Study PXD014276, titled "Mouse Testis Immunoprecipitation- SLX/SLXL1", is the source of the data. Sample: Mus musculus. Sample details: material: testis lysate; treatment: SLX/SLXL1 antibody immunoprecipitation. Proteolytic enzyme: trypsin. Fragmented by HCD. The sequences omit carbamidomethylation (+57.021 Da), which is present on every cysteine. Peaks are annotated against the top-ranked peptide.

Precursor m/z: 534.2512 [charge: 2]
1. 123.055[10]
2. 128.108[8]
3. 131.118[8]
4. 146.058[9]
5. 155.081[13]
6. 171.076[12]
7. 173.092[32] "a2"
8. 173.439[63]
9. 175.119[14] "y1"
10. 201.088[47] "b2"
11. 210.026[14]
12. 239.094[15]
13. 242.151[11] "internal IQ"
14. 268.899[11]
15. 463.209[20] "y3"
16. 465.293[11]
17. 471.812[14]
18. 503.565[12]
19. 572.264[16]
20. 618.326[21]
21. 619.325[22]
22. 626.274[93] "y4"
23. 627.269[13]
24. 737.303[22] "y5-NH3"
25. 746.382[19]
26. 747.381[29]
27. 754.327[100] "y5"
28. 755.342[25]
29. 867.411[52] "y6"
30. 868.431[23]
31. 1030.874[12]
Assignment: AEIQYCQR (0.99)
Chemical formula: C44H70N14O15S
Precursor error: +1.2 ppm
Bond coverage: 5 of 7
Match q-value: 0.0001
Protein: Kinesin-like protein KIF9 (Kif9, Q9WV04)
Protein's organism: Mus musculus
Neutral mass: 1066.488 Da
Residues the ladder does not order: A1-E2, C6-Q7